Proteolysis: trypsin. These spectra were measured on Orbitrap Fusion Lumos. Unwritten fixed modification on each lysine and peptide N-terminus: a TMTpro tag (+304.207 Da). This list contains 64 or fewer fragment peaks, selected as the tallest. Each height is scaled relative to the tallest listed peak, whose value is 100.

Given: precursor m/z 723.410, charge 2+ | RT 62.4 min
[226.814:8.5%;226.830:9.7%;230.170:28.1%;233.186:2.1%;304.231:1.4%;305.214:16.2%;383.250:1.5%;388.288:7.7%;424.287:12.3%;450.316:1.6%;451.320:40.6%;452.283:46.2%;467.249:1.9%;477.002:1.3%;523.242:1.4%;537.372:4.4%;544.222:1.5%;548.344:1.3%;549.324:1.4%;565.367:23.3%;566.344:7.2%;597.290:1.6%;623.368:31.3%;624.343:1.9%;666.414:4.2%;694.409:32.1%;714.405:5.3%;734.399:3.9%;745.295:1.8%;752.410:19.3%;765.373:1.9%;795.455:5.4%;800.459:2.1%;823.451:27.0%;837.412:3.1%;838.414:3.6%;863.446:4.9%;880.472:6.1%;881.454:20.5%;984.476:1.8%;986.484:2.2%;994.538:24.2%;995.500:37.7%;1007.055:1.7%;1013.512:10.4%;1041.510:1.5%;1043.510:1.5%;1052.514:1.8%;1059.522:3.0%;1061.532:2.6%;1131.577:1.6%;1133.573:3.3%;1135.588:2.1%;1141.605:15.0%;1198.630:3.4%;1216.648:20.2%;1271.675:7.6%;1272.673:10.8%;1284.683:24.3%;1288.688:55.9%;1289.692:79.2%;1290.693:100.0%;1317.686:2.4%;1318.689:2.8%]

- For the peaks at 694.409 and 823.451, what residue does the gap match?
  The gap amounts to 129.042; the matching residue is glutamate (E) at residue mass 129.043.

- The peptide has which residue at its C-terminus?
  Lysine, i.e. K.

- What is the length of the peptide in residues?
  7 residues.

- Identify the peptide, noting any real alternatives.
  FLEEGDK [99%]

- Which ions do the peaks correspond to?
  451.320 = y1, 566.344 = y2, 623.368 = y3, 752.410 = y4, 881.454 = y5, 994.538 = y6, 452.283 = b1, 565.367 = b2, 694.409 = b3, 823.451 = b4, 880.472 = b5, 995.500 = b6, 549.324 = y2-NH3, 734.399 = y4-H2O, 863.446 = y5-H2O, 424.287 = a1, 537.372 = a2, 666.414 = a3, 795.455 = a4, 714.405 = precursor-H2O++, 305.214 = intact tag

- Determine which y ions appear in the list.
  y1, y2, y3, y4, y5 and y6.